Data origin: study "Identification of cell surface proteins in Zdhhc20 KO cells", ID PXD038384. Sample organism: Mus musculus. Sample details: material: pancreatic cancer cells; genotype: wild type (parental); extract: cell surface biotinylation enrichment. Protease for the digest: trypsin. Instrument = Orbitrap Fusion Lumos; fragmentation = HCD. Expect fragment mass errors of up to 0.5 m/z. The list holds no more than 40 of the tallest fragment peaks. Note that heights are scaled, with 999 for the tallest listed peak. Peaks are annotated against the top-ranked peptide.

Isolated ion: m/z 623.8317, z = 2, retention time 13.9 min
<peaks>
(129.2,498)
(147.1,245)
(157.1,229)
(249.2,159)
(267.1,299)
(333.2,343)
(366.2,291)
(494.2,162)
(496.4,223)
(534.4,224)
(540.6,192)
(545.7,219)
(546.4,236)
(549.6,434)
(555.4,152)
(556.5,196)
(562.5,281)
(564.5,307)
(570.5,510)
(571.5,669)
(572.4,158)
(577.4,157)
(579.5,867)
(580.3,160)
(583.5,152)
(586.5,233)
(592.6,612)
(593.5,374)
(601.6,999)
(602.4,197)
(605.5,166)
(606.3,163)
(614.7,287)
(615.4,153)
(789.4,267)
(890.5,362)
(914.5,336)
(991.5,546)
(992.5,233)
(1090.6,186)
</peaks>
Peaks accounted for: 147.1 y1, 333.2 y2, 789.4 y6, 890.5 y7, 991.5 y8, 496.4 y8++, 1090.6 y9, 157.1 b2, 914.5 b9, 586.5 y10-H2O++, 129.2 a2, 614.7 prec-H2O++, 992.5 y8 iso1
Match: GVVTTGQRDWK
Estimated probability: 0.99
Precursor error: +1.8 ppm; Cleavages seen: 6 of 10; Protein: Prostaglandin F2 receptor negative regulator (Ptgfrn, Q9WV91); Species: Mus musculus; Neutral mass: 1245.649 Da